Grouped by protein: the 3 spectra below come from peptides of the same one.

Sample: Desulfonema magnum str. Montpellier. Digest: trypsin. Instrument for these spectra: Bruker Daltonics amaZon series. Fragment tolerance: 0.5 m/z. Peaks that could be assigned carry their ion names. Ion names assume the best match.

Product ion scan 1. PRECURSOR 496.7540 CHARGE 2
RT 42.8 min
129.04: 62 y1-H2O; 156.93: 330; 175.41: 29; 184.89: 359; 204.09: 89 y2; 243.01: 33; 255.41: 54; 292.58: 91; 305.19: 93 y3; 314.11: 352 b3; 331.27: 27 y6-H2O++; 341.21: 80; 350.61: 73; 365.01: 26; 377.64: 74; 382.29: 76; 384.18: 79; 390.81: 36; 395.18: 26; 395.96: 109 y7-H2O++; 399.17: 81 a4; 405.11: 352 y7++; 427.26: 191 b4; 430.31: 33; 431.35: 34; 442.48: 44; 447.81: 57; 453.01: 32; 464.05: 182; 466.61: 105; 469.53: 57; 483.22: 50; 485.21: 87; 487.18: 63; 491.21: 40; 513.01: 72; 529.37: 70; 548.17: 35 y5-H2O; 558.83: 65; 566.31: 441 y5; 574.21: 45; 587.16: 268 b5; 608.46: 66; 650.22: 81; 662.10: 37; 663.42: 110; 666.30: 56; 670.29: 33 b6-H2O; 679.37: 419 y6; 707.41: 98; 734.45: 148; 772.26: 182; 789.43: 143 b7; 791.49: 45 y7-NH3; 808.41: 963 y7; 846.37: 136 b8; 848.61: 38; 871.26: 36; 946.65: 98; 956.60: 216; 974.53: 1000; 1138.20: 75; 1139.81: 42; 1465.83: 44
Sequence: AIEIC(cam)TTGK
Confidence in the match: confident
Lower-ranked matches: nothing close

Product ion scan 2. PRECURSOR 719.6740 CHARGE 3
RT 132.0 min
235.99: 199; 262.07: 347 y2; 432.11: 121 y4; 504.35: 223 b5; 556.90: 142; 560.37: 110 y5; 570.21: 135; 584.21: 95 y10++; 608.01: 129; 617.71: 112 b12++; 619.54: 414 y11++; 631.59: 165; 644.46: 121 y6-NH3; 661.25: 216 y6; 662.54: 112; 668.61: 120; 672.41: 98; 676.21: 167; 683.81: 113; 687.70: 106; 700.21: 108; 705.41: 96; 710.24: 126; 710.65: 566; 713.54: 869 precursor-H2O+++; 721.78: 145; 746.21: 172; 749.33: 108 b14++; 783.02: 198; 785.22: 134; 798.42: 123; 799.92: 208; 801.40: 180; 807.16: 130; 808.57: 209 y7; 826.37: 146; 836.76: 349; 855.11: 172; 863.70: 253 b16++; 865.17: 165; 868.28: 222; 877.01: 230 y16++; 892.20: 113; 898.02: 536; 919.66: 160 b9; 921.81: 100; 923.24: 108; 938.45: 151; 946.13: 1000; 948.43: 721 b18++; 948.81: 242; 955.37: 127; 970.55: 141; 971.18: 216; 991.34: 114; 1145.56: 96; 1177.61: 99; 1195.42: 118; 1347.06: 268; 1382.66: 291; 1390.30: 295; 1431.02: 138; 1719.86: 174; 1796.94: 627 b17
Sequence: SLGFVSQTVAEDDFTQAVDK
Confidence in the match: confident
Lower-ranked matches: nothing close

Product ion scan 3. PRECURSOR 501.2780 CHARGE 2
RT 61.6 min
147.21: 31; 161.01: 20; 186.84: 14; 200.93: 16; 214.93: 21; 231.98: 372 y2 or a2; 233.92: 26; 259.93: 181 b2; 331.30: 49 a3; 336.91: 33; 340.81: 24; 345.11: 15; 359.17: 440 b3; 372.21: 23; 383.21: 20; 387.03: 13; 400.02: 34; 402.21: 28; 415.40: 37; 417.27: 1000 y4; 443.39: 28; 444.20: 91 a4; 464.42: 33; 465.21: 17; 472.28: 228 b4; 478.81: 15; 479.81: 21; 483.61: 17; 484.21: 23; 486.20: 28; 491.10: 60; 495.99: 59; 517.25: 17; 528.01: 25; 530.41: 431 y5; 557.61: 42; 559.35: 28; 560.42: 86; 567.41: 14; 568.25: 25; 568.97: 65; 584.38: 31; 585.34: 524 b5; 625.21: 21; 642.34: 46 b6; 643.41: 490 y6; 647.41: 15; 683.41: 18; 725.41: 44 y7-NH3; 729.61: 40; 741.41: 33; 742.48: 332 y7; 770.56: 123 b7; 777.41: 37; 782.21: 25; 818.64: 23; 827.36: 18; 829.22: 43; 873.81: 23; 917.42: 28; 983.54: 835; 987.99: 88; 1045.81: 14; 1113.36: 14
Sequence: C(cam)VVILGQGR
Confidence in the match: confident
Lower-ranked matches: nothing close

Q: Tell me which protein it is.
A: Enoyl-CoA hydratase/isomerase (dnm_055580, A0A975GQ43).

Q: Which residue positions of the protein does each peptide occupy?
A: CVVILGQGR (51-59), AIEICTTGK (153-161), SLGFVSQTVAEDDFTQAVDK (170-189).

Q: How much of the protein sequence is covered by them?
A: 38/256 residues (15%).